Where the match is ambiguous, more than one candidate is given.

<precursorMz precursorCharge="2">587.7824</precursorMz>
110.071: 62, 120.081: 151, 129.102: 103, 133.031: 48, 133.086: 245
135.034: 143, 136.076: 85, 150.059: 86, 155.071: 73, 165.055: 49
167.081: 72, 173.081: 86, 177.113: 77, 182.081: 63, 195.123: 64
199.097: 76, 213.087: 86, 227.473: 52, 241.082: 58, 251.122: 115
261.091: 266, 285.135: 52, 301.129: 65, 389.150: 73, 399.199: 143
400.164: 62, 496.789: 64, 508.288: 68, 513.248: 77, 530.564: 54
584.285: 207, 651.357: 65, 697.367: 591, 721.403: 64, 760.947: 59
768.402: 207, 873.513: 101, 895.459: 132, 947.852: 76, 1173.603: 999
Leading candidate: HFDIALAQEM, confident, 99%
Mods: none
Chemical formula: C52H79N13O16S
Calculated mass: 1173.5488 Da
Mass error: +1.2 ppm
Backbone bonds with an ion: 7 of 9
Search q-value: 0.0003
Protein's organism: Homo sapiens
Precursor neutral mass: 1173.550 Da
Fragment matches: 697.367 (b6) | 261.091 (y2-H2O) | 584.285 (b5) | 768.402 (b7) | 120.081 (imm F) | 150.059 (y1) | 513.248 (b4) | 389.150 (y3-H2O) | 400.164 (b3) | 110.071 (imm H) | 285.135 (b2)

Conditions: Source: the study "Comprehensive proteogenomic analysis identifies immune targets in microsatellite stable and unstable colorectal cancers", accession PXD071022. The sample material stems from Homo sapiens. Sample conditions: material: primary tumor tissue (colon); clinical group: colorectal adenocarcinoma; extract: HLA class I peptides (W6/32 immunoprecipitation). Which protease was used? None; the peptides were measured undigested. MS instrument: Orbitrap Ascend.